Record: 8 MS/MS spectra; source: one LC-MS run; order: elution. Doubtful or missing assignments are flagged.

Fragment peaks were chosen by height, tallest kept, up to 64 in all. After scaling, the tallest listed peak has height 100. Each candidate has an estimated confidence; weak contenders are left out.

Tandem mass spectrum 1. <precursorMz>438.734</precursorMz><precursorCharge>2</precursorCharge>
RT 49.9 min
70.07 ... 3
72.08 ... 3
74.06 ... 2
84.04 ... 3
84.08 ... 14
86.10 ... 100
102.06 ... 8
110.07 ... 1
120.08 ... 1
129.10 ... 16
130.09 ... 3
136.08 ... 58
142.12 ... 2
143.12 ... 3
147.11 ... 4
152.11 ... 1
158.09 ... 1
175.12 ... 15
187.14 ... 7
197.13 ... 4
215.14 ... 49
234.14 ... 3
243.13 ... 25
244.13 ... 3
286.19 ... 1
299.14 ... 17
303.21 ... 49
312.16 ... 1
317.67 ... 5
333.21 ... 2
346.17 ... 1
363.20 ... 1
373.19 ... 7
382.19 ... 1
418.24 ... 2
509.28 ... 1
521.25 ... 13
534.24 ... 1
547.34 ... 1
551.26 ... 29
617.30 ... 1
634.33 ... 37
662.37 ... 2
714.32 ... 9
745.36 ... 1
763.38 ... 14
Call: LEMEAKR
Confidence: 35%
Observed mass: 875.453 Da
Identified fragments:
70.07 ... 3 = n/a
72.08 ... 3 = n/a
74.06 ... 2 = n/a
84.04 ... 3 = E-H2O immonium
84.08 ... 14 = K-NH3 immonium
86.10 ... 100 = L/I immonium
102.06 ... 8 = E immonium
110.07 ... 1 = n/a
120.08 ... 1 = n/a
129.10 ... 16 = n/a
130.09 ... 3 = n/a
136.08 ... 58 = n/a
142.12 ... 2 = n/a
143.12 ... 3 = n/a
147.11 ... 4 = n/a
152.11 ... 1 = n/a
158.09 ... 1 = y1-NH3
175.12 ... 15 = y1
187.14 ... 7 = n/a
197.13 ... 4 = n/a
215.14 ... 49 = a2
234.14 ... 3 = n/a
243.13 ... 25 = b2
244.13 ... 3 = n/a
286.19 ... 1 = y2-NH3
299.14 ... 17 = n/a
303.21 ... 49 = y2
312.16 ... 1 = n/a
317.67 ... 5 = y5++
333.21 ... 2 = n/a
346.17 ... 1 = n/a
363.20 ... 1 = n/a
373.19 ... 7 = y6-H2O++
382.19 ... 1 = y6++
418.24 ... 2 = n/a
509.28 ... 1 = n/a
521.25 ... 13 = n/a
534.24 ... 1 = n/a
547.34 ... 1 = n/a
551.26 ... 29 = n/a
617.30 ... 1 = y5-NH3
634.33 ... 37 = y5
662.37 ... 2 = n/a
714.32 ... 9 = n/a
745.36 ... 1 = y6-H2O
763.38 ... 14 = y6

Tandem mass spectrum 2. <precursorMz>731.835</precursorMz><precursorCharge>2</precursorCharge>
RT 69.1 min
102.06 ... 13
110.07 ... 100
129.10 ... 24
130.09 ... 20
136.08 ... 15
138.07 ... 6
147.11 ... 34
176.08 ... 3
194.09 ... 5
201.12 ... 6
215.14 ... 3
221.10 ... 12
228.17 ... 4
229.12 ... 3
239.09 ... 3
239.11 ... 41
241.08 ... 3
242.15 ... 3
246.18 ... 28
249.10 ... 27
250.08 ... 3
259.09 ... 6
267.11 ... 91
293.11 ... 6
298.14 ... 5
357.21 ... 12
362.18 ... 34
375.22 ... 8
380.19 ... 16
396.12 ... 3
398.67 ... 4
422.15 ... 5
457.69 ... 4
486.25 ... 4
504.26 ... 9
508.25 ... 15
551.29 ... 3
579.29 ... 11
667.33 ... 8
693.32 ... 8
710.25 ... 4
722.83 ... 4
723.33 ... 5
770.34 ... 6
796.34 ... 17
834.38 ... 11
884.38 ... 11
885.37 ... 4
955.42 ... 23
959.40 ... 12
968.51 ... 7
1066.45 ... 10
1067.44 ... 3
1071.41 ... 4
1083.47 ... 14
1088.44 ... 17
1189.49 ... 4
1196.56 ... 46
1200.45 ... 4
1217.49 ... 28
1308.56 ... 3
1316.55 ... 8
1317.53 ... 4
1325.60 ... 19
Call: unidentified
Observed mass: 1461.655 Da

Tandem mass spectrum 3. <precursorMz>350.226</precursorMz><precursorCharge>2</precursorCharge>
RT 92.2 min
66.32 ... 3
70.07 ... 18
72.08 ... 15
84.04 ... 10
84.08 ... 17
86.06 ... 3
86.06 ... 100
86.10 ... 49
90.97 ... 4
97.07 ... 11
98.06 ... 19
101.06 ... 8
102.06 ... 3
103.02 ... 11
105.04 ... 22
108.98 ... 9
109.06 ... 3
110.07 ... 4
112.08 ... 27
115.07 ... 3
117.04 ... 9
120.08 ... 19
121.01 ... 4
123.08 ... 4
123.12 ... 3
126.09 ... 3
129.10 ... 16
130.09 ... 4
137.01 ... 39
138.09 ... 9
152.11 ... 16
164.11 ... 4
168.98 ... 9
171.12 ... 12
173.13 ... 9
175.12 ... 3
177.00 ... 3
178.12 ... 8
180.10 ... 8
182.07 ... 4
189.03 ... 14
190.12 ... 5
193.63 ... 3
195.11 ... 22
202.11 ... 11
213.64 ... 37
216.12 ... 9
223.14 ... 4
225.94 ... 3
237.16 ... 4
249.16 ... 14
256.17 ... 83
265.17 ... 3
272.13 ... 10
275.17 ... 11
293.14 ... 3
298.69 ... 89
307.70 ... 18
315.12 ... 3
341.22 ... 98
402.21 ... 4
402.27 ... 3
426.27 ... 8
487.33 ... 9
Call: not identified
Observed mass: 698.437 Da

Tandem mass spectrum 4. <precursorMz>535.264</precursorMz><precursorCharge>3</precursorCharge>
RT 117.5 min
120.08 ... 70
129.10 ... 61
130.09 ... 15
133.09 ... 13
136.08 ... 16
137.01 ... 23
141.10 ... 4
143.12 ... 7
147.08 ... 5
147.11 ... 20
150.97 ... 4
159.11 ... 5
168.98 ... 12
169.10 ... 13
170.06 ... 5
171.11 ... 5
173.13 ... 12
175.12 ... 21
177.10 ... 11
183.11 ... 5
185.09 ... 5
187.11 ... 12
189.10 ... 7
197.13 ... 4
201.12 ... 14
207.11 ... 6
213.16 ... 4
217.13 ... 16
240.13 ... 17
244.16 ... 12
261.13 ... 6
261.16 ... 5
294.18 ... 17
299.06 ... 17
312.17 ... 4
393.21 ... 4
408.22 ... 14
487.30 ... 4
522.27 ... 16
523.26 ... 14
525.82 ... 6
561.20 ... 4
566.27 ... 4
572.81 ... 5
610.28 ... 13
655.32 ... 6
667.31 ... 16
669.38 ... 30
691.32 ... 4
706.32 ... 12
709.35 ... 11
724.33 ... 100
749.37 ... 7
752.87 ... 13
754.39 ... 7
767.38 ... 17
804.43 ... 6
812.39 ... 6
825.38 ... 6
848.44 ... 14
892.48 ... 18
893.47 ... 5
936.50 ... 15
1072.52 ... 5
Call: no peptide assigned
Observed mass: 1602.770 Da

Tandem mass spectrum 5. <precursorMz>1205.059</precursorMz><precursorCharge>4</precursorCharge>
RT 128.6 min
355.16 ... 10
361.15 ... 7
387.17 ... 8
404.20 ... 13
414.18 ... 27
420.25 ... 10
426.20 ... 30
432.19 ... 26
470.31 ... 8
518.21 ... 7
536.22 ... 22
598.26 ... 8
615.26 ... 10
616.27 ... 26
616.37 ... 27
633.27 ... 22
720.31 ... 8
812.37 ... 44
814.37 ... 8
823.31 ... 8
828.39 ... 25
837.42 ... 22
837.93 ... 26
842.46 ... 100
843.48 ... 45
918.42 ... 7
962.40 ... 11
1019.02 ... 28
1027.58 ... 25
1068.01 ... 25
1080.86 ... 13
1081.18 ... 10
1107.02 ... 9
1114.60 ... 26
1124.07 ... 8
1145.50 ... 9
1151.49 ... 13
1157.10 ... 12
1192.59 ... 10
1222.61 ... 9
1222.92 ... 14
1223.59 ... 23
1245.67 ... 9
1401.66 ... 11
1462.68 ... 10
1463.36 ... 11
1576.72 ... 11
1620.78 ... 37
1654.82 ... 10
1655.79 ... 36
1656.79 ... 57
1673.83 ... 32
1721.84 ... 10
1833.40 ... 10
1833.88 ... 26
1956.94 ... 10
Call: unknown
Observed mass: 4816.207 Da

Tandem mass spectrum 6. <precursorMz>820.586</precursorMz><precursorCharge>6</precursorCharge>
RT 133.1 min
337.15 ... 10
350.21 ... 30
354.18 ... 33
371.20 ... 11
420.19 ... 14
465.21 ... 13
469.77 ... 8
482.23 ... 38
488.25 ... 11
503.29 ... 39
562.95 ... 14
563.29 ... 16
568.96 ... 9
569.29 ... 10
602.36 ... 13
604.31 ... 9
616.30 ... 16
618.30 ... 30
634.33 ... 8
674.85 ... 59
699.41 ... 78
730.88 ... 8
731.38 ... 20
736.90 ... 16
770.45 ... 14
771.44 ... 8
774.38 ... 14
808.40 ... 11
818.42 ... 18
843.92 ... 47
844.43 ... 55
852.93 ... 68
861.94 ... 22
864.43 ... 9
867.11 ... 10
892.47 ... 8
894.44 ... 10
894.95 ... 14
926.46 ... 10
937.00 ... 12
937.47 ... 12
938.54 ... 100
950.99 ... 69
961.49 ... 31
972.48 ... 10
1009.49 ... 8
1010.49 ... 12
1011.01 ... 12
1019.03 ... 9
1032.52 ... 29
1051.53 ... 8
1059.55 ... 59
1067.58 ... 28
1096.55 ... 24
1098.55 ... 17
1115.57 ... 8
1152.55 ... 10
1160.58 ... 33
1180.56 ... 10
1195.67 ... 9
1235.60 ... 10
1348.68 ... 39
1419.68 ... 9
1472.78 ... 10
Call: not identified
Observed mass: 4917.472 Da

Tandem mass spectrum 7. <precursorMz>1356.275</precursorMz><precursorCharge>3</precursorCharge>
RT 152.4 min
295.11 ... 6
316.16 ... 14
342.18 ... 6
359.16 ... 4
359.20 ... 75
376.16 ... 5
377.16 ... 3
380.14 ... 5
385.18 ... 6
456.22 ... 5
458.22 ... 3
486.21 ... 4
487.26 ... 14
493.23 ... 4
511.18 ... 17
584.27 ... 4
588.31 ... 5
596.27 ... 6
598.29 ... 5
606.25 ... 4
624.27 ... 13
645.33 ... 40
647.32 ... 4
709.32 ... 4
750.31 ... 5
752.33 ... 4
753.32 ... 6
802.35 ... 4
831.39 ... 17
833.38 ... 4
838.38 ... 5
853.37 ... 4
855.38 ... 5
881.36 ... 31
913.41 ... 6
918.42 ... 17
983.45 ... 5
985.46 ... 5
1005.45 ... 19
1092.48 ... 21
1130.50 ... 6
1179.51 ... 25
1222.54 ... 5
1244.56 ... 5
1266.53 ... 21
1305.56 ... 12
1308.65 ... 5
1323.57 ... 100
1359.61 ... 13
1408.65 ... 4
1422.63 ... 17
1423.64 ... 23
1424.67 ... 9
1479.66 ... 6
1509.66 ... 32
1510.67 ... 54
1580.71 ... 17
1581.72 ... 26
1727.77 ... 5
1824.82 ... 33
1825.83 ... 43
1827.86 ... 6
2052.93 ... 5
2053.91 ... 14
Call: not identified
Observed mass: 4065.803 Da

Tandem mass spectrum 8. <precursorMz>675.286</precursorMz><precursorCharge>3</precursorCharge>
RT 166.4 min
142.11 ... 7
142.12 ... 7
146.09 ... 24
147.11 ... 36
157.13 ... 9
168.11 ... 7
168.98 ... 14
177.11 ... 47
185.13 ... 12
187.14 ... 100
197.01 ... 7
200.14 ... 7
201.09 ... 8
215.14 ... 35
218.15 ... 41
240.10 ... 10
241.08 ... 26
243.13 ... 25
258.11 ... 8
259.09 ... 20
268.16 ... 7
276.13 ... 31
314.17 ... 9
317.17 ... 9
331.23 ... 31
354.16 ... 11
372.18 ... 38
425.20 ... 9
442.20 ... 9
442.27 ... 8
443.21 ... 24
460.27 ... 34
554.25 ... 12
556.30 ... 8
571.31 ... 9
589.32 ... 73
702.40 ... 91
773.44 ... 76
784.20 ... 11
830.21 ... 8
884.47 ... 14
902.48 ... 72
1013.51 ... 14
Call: unidentified
Observed mass: 2022.836 Da

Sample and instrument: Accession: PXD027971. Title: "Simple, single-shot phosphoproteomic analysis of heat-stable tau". Species in the dataset: Macaca mulatta and Rattus norvegicus. The study develops an antibody-free, single-shot LC-MS/MS method to profile phosphorylation across the whole heat-stable tau protein, first in young versus aged rat frontal cortex and then in rhesus macaque prefrontal cortex. Macaques of different ages, young (<18 years) and aged (>18 years), including an aged animal with known low tau phosphorylation, were analysed. Each sample was run as total lysate and after TiO2 phosphopeptide enrichment, using either DTT or TCEP reduction. Heat-stable (boiled, high salt, beta-mercaptoethanol) brain lysate; DTT or TCEP reduction, iodoacetamide alkylation, trypsin digestion, C18 desalting; total or TiO2-enriched phosphopeptides; nanoAcquity C18 140 min gradient, Q Exactive Plus, top-20 DDA HCD. Enzymatic digestion was performed using trypsin.